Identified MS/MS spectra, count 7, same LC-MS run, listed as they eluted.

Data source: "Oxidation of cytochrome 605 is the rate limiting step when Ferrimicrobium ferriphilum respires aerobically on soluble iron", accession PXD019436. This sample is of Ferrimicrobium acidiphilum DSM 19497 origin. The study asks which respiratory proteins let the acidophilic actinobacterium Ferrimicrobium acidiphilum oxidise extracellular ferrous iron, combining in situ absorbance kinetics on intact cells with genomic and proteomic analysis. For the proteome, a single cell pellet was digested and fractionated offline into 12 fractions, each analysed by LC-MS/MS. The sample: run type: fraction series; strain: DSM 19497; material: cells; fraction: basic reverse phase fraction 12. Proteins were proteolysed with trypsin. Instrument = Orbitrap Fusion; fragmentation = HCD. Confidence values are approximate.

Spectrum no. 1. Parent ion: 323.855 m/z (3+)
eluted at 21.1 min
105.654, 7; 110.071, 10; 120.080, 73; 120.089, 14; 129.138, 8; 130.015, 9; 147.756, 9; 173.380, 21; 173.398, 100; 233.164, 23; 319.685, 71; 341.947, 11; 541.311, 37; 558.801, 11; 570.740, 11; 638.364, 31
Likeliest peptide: FIAPGLHSK
Estimated confidence: probable
Other candidates: none
Chemical formula: C46H72N12O11; Residues the ladder does not order: F1-A3, G5-K9
Fragment matches:
m/z 541.311: y5
m/z 638.364: y6
m/z 319.685: y6++
m/z 233.164: a2
m/z 110.071: imm H
m/z 120.080: imm F

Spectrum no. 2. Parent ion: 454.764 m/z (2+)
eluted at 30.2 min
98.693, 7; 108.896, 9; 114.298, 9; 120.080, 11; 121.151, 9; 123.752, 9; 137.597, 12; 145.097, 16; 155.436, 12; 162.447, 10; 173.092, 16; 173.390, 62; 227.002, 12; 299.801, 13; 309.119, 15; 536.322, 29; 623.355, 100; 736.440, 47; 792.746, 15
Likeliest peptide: ATISFLTR
Estimated confidence: probable
Other candidates: none
Chemical formula: C41H69N11O12; Residues the ladder does not order: A1-T2, F5-R8
Fragment matches:
m/z 536.322: y4
m/z 623.355: y5
m/z 736.440: y6
m/z 173.092: b2
m/z 145.097: a2
m/z 120.080: imm F

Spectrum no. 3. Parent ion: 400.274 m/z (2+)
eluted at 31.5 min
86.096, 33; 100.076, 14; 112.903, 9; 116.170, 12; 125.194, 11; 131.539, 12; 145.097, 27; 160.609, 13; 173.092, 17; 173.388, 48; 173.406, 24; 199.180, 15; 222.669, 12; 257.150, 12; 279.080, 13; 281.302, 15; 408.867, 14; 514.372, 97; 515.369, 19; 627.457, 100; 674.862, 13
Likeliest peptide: ATLILLR
Estimated confidence: probable
Other candidates: none
Chemical formula: C37H70N10O9; Residues the ladder does not order: A1-T2, I4-R7
Fragment matches:
m/z 514.372: y4
m/z 627.457: y5
m/z 173.092: b2
m/z 145.097: a2
m/z 86.096: imm L/I

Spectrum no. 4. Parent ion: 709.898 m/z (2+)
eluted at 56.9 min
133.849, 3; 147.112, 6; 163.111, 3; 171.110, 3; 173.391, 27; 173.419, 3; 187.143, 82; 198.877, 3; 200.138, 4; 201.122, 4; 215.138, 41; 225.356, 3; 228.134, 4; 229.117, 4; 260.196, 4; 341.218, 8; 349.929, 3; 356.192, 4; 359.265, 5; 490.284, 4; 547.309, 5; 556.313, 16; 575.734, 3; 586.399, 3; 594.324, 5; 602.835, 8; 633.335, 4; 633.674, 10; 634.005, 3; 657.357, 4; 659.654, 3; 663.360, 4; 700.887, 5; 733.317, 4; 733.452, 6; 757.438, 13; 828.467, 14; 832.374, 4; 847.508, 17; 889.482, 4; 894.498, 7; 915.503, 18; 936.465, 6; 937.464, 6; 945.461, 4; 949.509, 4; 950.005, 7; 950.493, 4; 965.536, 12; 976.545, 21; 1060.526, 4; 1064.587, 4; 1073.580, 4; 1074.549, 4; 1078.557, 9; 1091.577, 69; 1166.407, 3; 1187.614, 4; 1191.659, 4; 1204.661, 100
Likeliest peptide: TIIDENFNLVIK
Estimated confidence: secure
Other candidates: none
Chemical formula: C65H107N15O20; Residues the ladder does not order: T1-I2, N8-L9
Fragment matches:
m/z 147.112: y1
m/z 260.196: y2
m/z 359.265: y3
m/z 586.399: y5
m/z 733.452: y6
m/z 847.508: y7
m/z 976.545: y8
m/z 1091.577: y9
m/z 1204.661: y10
m/z 602.835: y10++
m/z 215.138: b2
m/z 1060.526: b9
m/z 1073.580: y9-H2O
m/z 1074.549: y9-NH3
m/z 1187.614: y10-NH3
m/z 594.324: y10-NH3++
m/z 187.143: a2
m/z 700.887: prec-H2O++
m/z 200.138: internal NL-CO
m/z 201.122: internal ID-CO
m/z 228.134: internal NL
m/z 229.117: internal ID
Apparently also in the isolation window: VANAVAHPSIVWR, 2+, precursor 710.40. Ions: b4 356.192, b7 663.360, y6 757.438, y7 894.498, y8 965.536

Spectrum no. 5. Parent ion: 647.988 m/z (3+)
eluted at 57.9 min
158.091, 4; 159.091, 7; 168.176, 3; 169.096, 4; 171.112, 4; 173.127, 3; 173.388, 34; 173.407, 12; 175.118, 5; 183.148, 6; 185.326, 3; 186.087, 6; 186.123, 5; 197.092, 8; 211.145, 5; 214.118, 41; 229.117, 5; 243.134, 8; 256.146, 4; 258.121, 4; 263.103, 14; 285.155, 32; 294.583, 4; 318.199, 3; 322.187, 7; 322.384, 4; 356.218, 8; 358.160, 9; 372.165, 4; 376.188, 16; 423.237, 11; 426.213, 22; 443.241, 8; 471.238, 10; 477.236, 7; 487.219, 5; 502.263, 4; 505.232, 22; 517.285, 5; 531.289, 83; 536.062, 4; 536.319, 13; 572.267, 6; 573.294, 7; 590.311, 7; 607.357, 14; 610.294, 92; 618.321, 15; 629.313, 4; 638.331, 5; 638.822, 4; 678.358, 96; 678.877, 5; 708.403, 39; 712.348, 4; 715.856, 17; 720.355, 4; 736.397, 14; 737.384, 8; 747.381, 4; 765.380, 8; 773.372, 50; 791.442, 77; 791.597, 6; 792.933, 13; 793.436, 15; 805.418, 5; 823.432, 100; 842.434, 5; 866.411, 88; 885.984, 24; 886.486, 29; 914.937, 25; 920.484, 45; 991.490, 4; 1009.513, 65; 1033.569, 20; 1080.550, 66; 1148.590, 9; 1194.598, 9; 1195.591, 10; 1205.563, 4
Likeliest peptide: LPWDSLRPEQMSPTER
Estimated confidence: probable
Other candidates: none
Chemical formula: C84H132N24O27S; Residues the ladder does not order: S5-S12, P13-E15
Fragment matches:
m/z 175.118: y1
m/z 502.263: y4
m/z 715.856: y12++
m/z 773.372: y13++
m/z 866.411: y14++
m/z 914.937: y15++
m/z 610.294: y15+++
m/z 211.145: b2
m/z 158.091: y1-NH3
m/z 572.267: y5-NH3
m/z 183.148: a2
m/z 159.091: imm W
Apparently also in the isolation window: VNAWDTALTFR, 2+, precursor 647.33. Ions: b2 214.118, b3 285.155, y2 322.187, y3 423.237, b4 471.238, y4 536.319, y5 607.357, y6 708.403, y7 823.432, y8 1009.513, y9 1080.550, y10 1194.598

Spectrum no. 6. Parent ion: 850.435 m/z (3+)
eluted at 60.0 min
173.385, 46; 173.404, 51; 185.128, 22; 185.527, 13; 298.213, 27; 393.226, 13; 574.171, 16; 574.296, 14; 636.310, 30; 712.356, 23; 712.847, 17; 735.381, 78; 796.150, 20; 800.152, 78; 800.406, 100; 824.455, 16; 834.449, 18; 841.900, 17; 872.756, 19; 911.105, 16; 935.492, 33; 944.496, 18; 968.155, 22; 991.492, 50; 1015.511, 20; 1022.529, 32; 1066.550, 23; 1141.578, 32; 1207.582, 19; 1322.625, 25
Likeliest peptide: ALLLTGEEMGLVDANSTVVQDAFR
Estimated confidence: probable
Other candidates: none
Chemical formula: C110H181N29O38S; Residues the ladder does not order: A1-L2, L4-G10, L11-V12, D13-N15, Q20-D21, A22-R24
Fragment matches:
m/z 393.226: y3
m/z 636.310: y5
m/z 735.381: y6
m/z 834.449: y7
m/z 935.492: y8
m/z 1022.529: y9
m/z 1322.625: y12
m/z 185.128: b2
m/z 298.213: b3
m/z 1015.511: b10

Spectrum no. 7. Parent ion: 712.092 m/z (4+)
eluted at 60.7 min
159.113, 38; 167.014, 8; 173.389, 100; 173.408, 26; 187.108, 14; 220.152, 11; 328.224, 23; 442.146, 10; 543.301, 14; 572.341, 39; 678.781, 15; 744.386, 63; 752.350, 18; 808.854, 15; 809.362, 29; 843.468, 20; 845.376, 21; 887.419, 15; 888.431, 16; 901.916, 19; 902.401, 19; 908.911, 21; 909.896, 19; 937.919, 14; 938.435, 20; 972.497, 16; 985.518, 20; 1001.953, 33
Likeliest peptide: SVAEGETGHAFGHFDFLAEVGDPVTGAK
Estimated confidence: probable
Other candidates: none
Chemical formula: C127H185N33O42; Residues the ladder does not order: S1-V2, A3-F16, G21-D22, P23-K28
Fragment matches:
m/z 572.341: y6
m/z 744.386: y8
m/z 843.468: y9
m/z 972.497: y10
m/z 187.108: b2
m/z 845.376: b16++
m/z 901.916: b17++
m/z 1001.953: b19++
m/z 159.113: a2